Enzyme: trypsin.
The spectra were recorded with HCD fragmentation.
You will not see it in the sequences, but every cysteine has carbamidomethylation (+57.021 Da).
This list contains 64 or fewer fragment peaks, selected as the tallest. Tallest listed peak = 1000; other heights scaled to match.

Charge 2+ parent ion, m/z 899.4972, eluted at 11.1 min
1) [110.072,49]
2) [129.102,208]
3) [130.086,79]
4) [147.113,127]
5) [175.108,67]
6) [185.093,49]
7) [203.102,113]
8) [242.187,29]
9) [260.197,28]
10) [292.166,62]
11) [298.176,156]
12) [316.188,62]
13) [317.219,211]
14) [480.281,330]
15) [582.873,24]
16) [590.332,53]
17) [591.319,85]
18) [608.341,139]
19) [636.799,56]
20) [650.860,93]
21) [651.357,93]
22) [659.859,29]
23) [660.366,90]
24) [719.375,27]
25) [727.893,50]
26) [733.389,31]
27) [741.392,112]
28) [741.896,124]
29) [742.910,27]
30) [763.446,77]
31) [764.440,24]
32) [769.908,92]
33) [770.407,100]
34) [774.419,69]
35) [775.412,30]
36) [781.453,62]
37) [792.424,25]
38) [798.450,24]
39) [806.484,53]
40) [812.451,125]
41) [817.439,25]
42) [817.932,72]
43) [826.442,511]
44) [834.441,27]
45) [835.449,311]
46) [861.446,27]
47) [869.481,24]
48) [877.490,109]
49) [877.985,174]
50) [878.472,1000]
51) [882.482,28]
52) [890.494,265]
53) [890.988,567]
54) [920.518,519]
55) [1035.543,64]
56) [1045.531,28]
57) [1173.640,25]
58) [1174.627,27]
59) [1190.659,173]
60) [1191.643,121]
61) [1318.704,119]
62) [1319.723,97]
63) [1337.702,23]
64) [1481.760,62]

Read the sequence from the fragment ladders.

With a charge of 2+, the precursor at m/z 899.4972 amounts to 1796.980 Da as a neutral molecule.

y-ion series, C-terminus onward, starting at 19.018 (water plus a proton):
y1 147.113: +128.095 = K
y2 260.197: +113.084 = L/I
y3 317.219: +57.022 = G
y4 480.281: +163.062 = Y
y5 608.341: +128.060 = Q
y? 920.518: +312.177 = a stretch that the mass alone does not identify
y? 1035.543: +115.025 = D
y? 1191.643: +156.100 = R
Mass difference, last y ion to MH+: 606.34 = a stretch that the mass alone does not identify

Start at 1.007 (a proton) and follow the b series from the N-terminus:
b2 203.102: +202.095 = maybe A + M, or T + T; order not shown
b3 316.188: +113.086 = L/I
b? 763.446: +447.258 = a stretch that the mass alone does not identify
b? 878.472: +115.026 = D
b? 1190.659: +312.187 = tentatively R + R
b? 1318.704: +128.045 = Q
b? 1481.760: +163.056 = Y
From the final b ion to the full peptide (MH+, water subtracted): 298.22 = a stretch that the mass alone does not identify

Given the precursor mass, the b ion at 316.188 and the y ion at 1191.643 break bonds that are 291.16 apart: maybe K + Y; order not shown

These singly charged ions give only part of the sequence: [gap 202.095]L[gap 291.16]RD[gap 312.187]QYGLK. Any L could be I.

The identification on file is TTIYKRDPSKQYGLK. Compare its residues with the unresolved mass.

TT accounts for the 202.095 gap (calc. 202.095).
YK accounts for the 291.16 gap (calc. 291.158).
PSK accounts for the 312.187 gap (calc. 312.180).
Its calculated mass is 1796.978 Da, and the precursor gives 1796.980.

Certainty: firm
Identified fragments: 878.472 is b7 | 890.988 is precursor-NH3++ | 920.518 is y8 | 826.442 is b14++ | 480.281 is y4 | 890.494 is precursor-H2O++ | 317.219 is y3 | 129.102 is y1-H2O | 1190.659 is b10 | 298.176 is b3-H2O | 608.341 is y5 | 147.113 is y1 | 741.896 is y12++ | 1191.643 is y10 | 1318.704 is b11 | 203.102 is b2 | 741.392 is b12++ | 770.407 is b13++ 13C | 650.860 is b11-H2O++ | 651.357 is b11-H2O++ 13C | 769.908 is b13++ | 660.366 is y11++ | 591.319 is y5-NH3 | 130.086 is y1-NH3 | 763.446 is b6 | 817.932 is b14-NH3++ | 175.108 is a2 | 1035.543 is y9 | 292.166 is internal-YK | 316.188 is b3 | 1481.760 is b12 | 185.093 is b2-H2O | 733.389 is y12-NH3++ | 659.859 is b11++ | 242.187 is y2-H2O | 260.197 is y2 | 1045.531 is b9-NH3 | 1174.627 is y10-NH3 | 861.446 is b7-NH3 | 817.439 is b14-H2O++ | 1173.640 is b10-NH3 | 798.450 is y13++